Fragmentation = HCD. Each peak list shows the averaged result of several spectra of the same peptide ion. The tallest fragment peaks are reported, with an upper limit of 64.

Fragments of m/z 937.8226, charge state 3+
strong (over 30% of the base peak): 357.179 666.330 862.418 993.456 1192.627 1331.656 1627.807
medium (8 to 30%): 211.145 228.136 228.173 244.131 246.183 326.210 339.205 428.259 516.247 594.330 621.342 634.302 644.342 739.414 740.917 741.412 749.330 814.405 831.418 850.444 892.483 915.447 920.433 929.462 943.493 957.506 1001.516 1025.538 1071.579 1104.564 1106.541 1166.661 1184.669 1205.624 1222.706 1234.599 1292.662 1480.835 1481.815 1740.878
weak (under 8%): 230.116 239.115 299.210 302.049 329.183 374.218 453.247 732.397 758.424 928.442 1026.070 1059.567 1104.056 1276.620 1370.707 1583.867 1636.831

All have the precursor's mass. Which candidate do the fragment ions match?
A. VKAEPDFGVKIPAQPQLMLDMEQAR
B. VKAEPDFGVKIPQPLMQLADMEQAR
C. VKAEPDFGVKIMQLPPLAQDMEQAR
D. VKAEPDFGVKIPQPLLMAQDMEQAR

The answer is VKAEPDFGVKIPAQPQLMLDMEQAR, option A.

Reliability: very high, 99%
Labelled peaks: y3 374.218; y5 634.302; y6 749.330; y7 862.418; y8 993.456; y9 1106.541; y10 1234.599; y11 1331.656; y11^2 666.330; y14 1627.807; y14^2 814.405; y15 1740.878; y21^2 1192.627; y23^2 1292.662; b2 228.173; b3 299.210; b4 428.259; b9 943.493; b10 1071.579; b11 1184.669; b14 1480.835; b14^2 740.917; b2-NH3 211.145; b11-H2O 1166.661; b14-NH3^2 732.397; int. KAE 329.183; int. PQL 339.205; int. PDFGV 516.247; int. PDFGVK 644.342; b14^2 iso1 741.412; b14 iso1 1481.815